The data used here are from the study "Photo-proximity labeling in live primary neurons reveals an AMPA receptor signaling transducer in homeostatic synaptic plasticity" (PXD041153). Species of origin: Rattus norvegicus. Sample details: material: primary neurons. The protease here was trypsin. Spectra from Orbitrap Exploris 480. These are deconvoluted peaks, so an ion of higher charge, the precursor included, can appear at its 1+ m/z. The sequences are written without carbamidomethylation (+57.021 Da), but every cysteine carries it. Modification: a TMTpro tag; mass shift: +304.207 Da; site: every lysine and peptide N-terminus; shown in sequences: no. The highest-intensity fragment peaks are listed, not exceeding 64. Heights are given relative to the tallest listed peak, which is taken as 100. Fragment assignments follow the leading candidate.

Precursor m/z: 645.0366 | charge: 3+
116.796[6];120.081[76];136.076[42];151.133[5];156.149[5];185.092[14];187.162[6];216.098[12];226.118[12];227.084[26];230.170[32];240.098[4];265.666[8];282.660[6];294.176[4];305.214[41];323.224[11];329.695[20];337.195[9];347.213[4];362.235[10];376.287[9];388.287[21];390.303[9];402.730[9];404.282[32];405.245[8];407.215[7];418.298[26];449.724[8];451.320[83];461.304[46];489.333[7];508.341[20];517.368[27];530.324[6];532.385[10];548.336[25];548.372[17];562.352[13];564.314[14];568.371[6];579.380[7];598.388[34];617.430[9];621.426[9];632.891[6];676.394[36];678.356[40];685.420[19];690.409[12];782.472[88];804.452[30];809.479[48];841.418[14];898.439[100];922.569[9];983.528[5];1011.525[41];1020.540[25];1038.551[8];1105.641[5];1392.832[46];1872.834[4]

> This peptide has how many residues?
12 residues.

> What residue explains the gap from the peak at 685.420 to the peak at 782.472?
The gap amounts to 97.052; the matching residue is proline (P) at residue mass 97.053.

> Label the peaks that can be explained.
451.320: y1 | 598.388: y2 | 685.420: y3 | 782.472: y4 | 362.235: b1 | 461.304: b2 | 548.336: b3 | 676.394: b4 | 804.452: b5 | 1038.551: b7 | 530.324: b3-H2O | 1020.540: b7-H2O | 120.081: immonium F | 305.214: cleaved tag

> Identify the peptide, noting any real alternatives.
GVSQQFSLPSFK (99%)

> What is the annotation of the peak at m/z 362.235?
The signal at m/z 362.235 is annotated b1: the first residue (G), charge 1+.

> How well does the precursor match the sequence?
Theory gives m/z 645.0395; the error is then -4.5 ppm.